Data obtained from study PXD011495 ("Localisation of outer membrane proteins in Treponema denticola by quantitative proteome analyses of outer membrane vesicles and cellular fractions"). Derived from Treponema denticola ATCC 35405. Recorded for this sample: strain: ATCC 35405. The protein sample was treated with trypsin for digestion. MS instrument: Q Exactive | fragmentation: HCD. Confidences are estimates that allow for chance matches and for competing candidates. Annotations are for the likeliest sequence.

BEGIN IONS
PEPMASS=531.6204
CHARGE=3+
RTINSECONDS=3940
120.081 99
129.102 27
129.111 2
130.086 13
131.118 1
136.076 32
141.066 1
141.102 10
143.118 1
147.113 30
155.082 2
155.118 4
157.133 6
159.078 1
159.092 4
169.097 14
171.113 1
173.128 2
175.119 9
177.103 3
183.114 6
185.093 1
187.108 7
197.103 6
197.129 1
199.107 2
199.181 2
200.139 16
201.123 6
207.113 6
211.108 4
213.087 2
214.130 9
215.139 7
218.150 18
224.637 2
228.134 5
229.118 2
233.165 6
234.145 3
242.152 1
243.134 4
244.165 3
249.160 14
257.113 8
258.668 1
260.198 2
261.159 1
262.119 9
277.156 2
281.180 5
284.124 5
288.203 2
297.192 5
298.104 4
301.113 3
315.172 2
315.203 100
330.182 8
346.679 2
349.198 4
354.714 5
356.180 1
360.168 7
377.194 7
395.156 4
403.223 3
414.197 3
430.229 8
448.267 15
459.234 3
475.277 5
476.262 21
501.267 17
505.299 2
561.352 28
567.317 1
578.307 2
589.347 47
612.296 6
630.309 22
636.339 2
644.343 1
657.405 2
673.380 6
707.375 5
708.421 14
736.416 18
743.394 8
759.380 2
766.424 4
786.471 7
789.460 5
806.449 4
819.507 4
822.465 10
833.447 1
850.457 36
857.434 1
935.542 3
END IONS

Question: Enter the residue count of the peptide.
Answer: Residues: 14.

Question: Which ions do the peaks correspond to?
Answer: 147.113 y1, 218.150 y2, 315.203 y3, 430.229 y4, 501.267 y5, 630.309 y6, 743.394 y7, 857.434 y8, 214.130 b2, 377.194 b3, 476.262 b4, 589.347 b5, 736.416 b6, 850.457 b7, 129.102 y1-H2O, 130.086 y1-NH3, 200.139 y2-H2O, 201.123 y2-NH3, 297.192 y3-H2O, 612.296 y6-H2O, 197.103 b2-NH3, 360.168 b3-NH3, 459.234 b4-NH3, 349.198 a3, 448.267 a4, 561.352 a5, 708.421 a6, 822.465 a7, 141.102 PA-CO internal, 169.097 PA internal, 185.093 DP-CO internal, 213.087 DP internal, 215.139 IE-CO internal, 228.134 NI internal, 233.165 LF-CO internal, 243.134 IE internal, 261.159 LF internal, 262.119 FN internal, 284.124 ADP internal, 120.081 immonium F, 136.076 immonium Y

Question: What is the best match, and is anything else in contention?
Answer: GRYVLFNIEADPAK (99%)

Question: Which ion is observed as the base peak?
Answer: The signal at m/z 315.203 corresponds to y3, namely the last 3 residues (PAK), charge 1+.

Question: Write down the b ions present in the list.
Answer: b2, b3, b4, b5, b6 and b7.